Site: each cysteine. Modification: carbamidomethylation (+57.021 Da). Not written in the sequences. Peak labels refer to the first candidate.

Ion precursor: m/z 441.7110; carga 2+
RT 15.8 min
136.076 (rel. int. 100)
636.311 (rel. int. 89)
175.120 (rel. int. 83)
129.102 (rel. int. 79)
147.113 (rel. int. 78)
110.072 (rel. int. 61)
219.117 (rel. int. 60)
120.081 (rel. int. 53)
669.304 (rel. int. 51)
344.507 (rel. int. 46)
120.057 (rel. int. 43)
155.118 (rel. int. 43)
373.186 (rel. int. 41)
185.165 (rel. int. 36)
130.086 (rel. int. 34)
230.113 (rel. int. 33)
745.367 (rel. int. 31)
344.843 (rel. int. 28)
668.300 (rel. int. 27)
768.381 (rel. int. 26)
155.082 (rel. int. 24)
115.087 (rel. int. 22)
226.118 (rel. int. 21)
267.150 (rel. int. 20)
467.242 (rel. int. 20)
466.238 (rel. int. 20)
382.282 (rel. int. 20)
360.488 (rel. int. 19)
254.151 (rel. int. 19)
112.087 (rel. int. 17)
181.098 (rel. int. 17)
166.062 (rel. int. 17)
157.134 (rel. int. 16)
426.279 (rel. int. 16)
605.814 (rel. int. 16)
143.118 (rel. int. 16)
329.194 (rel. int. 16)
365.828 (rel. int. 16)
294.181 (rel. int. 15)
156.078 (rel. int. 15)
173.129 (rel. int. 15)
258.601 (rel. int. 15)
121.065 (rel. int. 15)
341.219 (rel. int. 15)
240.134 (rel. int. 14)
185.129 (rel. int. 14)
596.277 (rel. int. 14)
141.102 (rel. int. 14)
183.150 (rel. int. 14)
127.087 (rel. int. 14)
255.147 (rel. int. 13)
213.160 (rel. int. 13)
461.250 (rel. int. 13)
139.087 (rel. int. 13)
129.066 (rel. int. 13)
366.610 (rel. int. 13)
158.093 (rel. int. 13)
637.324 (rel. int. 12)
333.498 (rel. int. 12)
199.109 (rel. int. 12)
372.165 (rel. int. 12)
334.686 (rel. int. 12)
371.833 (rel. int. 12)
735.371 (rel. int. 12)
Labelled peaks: {"imm Y": 136.08, "y(6)": 636.31, "y(1)": 175.12, "a(2)": 219.12, "imm R-NH3": 112.09, "y(3)": 329.19, "b(3)-CH4SO": 240.13, "y(2)-NH3": 255.15, "y(1)-NH3": 158.09, "y(7)": 735.37}
Leading candidate: M[+15.9949]VGSYGPR
Probability: 98%
Not ruled out: none
Mods: oxidation on M1
Formula: C37H59N11O12S
Mass error: +1.0 ppm
Matched intensity: 24%
Bond coverage: 4 of 7
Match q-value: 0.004
Measured neutral mass: 881.407 Da
Order not fixed by the main ion series: G3-Y5, G6-P7

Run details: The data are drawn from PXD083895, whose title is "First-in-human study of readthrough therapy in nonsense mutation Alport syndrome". Material from Homo sapiens was analysed. The sample: material: laser-microdissected glomeruli from FFPE kidney biopsy. Digest: trypsin. Instrument: Orbitrap Fusion Lumos; fragmentation: HCD.